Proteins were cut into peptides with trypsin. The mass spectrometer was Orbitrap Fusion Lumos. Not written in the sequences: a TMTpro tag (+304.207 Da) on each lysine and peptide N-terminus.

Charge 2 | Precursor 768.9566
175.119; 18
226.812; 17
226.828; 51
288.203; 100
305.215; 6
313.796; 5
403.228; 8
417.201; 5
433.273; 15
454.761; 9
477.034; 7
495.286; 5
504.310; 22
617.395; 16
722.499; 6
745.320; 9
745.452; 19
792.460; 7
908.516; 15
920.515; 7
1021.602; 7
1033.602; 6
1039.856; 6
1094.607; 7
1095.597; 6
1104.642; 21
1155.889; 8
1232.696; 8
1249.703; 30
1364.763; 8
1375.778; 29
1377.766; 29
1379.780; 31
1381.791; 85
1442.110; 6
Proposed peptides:
1. QAIQYLLDLR (confident, 99%)
Neutral mass: 1535.899 Da
Fragment matches:
175.119; 18 y1
226.812; 17 ?
226.828; 51 ?
288.203; 100 y2
305.215; 6 whole tag
313.796; 5 ?
403.228; 8 y3
417.201; 5 ?
433.273; 15 b1
454.761; 9 ?
477.034; 7 ?
495.286; 5 ?
504.310; 22 b2
617.395; 16 b3
722.499; 6 ?
745.320; 9 ?
745.452; 19 b4
792.460; 7 y6
908.516; 15 b5
920.515; 7 y7
1021.602; 7 b6
1033.602; 6 y8
1039.856; 6 ?
1094.607; 7 ?
1095.597; 6 ?
1104.642; 21 y9
1155.889; 8 ?
1232.696; 8 b8-NH3
1249.703; 30 b8
1364.763; 8 ?
1375.778; 29 ?
1377.766; 29 ?
1379.780; 31 ?
1381.791; 85 ?
1442.110; 6 ?